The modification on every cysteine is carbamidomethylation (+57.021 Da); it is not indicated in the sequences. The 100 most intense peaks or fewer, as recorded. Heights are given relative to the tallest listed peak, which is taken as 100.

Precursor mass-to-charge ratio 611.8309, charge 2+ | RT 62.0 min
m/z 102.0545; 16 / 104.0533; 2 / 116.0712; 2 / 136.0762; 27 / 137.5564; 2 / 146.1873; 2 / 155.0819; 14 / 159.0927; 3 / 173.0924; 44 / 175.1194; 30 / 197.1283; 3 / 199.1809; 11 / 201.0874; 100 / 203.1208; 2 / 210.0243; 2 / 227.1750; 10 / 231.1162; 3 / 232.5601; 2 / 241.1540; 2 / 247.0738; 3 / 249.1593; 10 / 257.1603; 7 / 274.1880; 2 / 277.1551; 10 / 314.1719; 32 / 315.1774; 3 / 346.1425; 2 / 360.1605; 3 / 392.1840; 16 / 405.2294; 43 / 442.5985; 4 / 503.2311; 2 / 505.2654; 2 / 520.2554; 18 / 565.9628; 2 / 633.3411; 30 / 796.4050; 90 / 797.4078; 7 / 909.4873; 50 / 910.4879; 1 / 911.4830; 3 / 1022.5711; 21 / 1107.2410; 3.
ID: AELLYIDMVR 0.99
Modified residues: none
Calculated monoisotopic mass: 1221.6427 Da
Precursor mass error: +3.7 ppm
Intensity explained: 94%
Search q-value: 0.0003
Peaks accounted for: immonium E = 102.0545 | immonium M = 104.0533 | immonium Y = 136.0762 | a2 = 173.0924 | y1 = 175.1194 | internal LL-28 = 199.1809 | b2 = 201.0874 | internal MV-28 = 203.1208 | internal LL = 227.1750 | internal MV = 231.1162 | internal DM = 247.0738 | internal LY-28 = 249.1593 | y2-17 = 257.1603 | y2 = 274.1880 | internal LY = 277.1551 | b3 = 314.1719 | b3 isotope = 315.1774 | internal DMV = 346.1425 | internal IDM = 360.1605 | internal YID = 392.1840 | y3 = 405.2294 | y4-17 = 503.2311 | internal LYID = 505.2654 | y4 = 520.2554 | y5 = 633.3411 | y6 = 796.4050 | y6 isotope = 797.4078 | y7 = 909.4873 | y7 isotope = 910.4879 | y8 = 1022.5711

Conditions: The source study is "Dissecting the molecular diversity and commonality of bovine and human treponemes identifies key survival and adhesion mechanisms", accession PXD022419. Recorded for this sample: material: cell pellet. Digestion enzyme: trypsin. MS used: Q Exactive.